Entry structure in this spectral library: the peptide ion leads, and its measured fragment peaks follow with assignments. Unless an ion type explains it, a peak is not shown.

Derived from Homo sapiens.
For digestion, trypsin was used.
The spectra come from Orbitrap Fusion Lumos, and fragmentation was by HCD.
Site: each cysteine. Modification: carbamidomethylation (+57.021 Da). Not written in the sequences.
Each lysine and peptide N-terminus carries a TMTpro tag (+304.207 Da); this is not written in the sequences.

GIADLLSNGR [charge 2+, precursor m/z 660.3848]
158.09 185 y1-17
175.12 473 y1
232.14 186 y2
305.21 258 tag ion
329.16 275 y3-17
362.24 319 b1
416.19 177 y4-17
433.22 252 y4
447.33 157 a2
475.32 415 b2
546.30 235 y5
546.36 257 b3
651.38 314 precursor-18^2+
774.41 315 y7
774.47 999 b5
845.45 482 y8
887.55 505 b6
958.53 180 y9
974.58 163 b7
Posterior probability: 99%

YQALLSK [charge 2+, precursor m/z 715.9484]
305.21 257 tag ion
313.19 31 int. QAL
440.28 270 a1
451.32 414 y1
468.28 664 b1
538.35 867 y2
568.34 106 a2
596.34 559 b2
639.38 118 a3
651.44 650 y3
667.37 793 b3
706.94 71 precursor-18^2+
707.43 112 precursor-17^2+
752.46 118 a4
764.52 408 y4
780.46 999 b4
835.56 442 y5
865.55 53 a5
893.54 725 b5
945.60 40 y6-18
946.59 112 y6-17
962.56 67 b6-18
963.62 369 y6
980.57 278 b6
Posterior probability: 99%